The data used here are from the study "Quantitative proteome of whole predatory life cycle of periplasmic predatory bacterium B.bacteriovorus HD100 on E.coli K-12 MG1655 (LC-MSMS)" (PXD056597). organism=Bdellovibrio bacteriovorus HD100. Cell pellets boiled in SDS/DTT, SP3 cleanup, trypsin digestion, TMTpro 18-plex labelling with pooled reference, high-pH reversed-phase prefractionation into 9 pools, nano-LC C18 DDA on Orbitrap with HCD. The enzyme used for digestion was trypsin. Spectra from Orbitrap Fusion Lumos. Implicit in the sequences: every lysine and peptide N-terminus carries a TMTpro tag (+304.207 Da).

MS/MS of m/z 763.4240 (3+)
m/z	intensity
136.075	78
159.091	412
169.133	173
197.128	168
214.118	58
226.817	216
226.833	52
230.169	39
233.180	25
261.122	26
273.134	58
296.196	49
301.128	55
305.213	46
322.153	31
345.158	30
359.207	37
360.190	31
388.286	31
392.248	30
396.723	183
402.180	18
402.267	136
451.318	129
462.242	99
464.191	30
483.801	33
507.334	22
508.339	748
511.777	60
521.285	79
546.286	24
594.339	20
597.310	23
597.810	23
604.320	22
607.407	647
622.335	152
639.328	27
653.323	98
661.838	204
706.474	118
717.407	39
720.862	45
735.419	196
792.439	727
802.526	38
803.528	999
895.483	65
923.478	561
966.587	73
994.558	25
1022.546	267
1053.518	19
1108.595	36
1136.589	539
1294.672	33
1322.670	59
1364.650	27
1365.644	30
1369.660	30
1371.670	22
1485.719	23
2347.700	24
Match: SETLGMVNWYPVVGK
Posterior probability: 0.99
Modified residues: only the fixed ones
Calculated mass: 2287.2532 Da
Matched intensity: 83%
Cleavages seen: 14 of 14
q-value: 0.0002
Protein's organism: Bdellovibrio bacteriovorus
Residues the ladder does not order: none
Peak assignments: imm Y 136.075; imm W 159.091; int PV-28 169.133; int PV 197.128; int VN 214.118; int YP 261.122; int NW-28 273.134; int PVV 296.196; int NW 301.128; whole tag 305.213; int MVN 345.158; int YPV 360.190; b1 392.248; int GMVN 402.180; y5^2+ 402.267; y1 451.318; int NWY 464.191; y6^2+ 483.801; y2 508.339; b2 521.285; a3 594.339; b3-18 604.320; y3 607.407; b3 622.335; y4 706.474; b4-18 717.407; b4 735.419; b5 792.439; y5 803.528; a6 895.483; b6 923.478; y6 966.587; a7 994.558; b7 1022.546; a8 1108.595; b8 1136.589; a9 1294.672; b9 1322.670; b10 1485.719